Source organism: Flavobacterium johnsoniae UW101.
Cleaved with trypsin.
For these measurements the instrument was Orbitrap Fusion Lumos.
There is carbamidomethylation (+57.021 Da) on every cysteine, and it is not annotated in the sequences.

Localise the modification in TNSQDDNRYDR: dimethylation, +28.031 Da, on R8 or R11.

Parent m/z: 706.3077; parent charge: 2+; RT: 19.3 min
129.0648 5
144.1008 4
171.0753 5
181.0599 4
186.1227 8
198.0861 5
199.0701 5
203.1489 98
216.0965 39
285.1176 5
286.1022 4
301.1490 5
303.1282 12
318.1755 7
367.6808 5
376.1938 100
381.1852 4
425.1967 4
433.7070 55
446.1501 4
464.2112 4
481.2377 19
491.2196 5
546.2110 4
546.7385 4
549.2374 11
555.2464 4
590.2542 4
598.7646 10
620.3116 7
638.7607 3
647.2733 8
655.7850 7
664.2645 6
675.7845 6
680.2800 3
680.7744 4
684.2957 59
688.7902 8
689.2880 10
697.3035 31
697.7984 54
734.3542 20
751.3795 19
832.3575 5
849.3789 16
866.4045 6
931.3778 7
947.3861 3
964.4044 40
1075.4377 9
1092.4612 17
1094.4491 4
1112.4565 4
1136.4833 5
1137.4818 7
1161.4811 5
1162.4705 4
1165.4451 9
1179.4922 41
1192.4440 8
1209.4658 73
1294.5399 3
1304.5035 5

Localization to R11 is in line with y1 at 203.1489, y3 at 481.2377 and b10 at 1209.4658; localization to R8 is not. The peptide is TNSQDDNRYDR(+28.03), with the modification on R11.

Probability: 0.90
Assignments:
186.1227: y1-NH3
198.0861: b2-H2O
199.0701: b2-NH3
203.1489: y1
216.0965: b2
285.1176: b3-H2O
286.1022: b3-NH3
301.1490: y2-NH3
303.1282: b3
318.1755: y2
367.6808: y5-NH3^2+
376.1938: y5^2+
425.1967: y6-NH3^2+
433.7070: y6^2+
446.1501: internal SQDD
464.2112: y3-NH3
481.2377: y3
491.2196: y7^2+
546.2110: b5
546.7385: y8-NH3^2+
549.2374: internal DNRY
555.2464: y8^2+
590.2542: y9-NH3^2+
598.7646: y9^2+
620.3116: y4-NH3
647.2733: y10-NH3^2+
655.7850: y10^2+
697.3035: precursor-H2O^2+
697.7984: precursor-NH3^2+
734.3542: y5-NH3
751.3795: y5
849.3789: y6-NH3
866.4045: y6
931.3778: b8
964.4044: y7-NH3
1092.4612: y8-NH3
1094.4491: b9
1179.4922: y9-NH3
1192.4440: b10-NH3
1209.4658: b10